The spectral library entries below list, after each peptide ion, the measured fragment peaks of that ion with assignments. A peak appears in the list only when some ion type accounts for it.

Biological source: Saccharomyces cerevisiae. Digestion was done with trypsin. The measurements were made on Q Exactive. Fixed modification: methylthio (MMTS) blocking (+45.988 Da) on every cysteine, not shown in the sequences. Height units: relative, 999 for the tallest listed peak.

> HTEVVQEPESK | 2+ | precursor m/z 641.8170
-----
110.071;999 immonium H
129.102;291 y1-H2O
130.087;72 y1-NH3
234.144;477 y2
239.113;360 b2
460.239;530 y4
589.279;78 y5
632.809;353 precursor-H2O++
805.387;94 b7-H2O
816.415;87 y7
823.390;76 b7
1044.509;84 y9
1145.555;129 y10
-----
Match confidence: 0.99